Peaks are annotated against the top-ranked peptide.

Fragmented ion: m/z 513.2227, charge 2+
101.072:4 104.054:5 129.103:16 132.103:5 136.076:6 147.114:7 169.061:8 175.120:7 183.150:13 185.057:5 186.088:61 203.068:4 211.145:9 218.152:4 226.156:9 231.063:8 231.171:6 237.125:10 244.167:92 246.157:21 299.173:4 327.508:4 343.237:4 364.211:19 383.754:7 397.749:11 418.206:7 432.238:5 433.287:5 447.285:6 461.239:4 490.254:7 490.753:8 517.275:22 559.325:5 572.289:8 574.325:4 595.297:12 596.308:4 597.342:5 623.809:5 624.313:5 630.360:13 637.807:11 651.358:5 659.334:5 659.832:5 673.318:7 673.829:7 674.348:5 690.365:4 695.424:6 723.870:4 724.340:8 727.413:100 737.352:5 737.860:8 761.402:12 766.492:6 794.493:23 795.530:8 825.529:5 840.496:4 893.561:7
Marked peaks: y1 175.12, y2 246.16, y3 432.24, y4 595.30, y5 724.34, b2 231.06, a2 203.07, imm. Y 136.08
Candidate: DDAEYWAR
Match confidence: 90%
Chemical formula: C45H60N12O16
Cleavages seen: 6 of 7
Organism: Acididesulfobacillus acetoxydans
Stretches of unproven order: none
Likely co-fragmented peptide: ANIPIVGDAR (2+), giving b2 186.09, b3 299.17, y4 418.21, y5 517.28, y6 630.36, y7 727.41, y8 840.50

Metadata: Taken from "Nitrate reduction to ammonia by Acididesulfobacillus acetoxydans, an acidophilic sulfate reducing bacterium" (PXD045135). The material is from Acididesulfobacillus acetoxydans. Sample conditions: strain: DSM 29876; material: cells; medium: anoxic basal medium with glycerol and yeast extract; time: mid-exponential phase; treatment: nitrate as electron acceptor (20 mM nitrate). For digestion, trypsin was used. Instrument: Orbitrap Exploris 480, HCD.